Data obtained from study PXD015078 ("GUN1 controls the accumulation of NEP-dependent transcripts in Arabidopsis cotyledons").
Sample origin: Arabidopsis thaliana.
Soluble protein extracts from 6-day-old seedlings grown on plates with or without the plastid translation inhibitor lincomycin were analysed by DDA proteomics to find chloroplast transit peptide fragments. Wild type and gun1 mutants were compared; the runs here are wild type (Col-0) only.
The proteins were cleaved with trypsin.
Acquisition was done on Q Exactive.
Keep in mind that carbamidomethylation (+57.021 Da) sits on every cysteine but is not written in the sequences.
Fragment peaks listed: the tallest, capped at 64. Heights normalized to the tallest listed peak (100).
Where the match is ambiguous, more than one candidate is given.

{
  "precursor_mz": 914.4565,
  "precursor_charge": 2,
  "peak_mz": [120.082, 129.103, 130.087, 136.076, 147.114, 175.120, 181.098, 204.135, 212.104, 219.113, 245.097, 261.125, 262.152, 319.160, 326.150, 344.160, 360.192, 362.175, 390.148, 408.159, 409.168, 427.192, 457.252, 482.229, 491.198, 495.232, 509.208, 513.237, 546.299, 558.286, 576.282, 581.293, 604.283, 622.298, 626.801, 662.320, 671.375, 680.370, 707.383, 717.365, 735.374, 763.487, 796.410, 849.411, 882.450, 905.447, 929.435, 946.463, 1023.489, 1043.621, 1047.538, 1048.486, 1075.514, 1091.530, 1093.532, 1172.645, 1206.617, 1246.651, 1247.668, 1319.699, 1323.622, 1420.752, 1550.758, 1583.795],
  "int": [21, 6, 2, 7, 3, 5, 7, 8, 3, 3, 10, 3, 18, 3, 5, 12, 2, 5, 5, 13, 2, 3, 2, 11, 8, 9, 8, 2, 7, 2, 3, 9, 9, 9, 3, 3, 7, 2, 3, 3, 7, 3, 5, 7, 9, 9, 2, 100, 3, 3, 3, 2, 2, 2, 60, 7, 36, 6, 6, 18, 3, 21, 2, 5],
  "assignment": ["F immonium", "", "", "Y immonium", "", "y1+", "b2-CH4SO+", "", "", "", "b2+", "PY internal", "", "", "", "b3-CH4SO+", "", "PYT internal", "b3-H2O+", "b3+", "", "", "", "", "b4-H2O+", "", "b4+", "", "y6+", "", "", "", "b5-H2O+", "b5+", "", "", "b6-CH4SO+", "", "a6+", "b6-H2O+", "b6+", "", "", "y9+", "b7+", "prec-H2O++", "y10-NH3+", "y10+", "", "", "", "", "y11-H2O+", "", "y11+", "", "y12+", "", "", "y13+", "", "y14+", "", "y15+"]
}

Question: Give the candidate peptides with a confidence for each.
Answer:
1) M[Oxidation]PYTLLFPSSEGGVTGR, probability 99%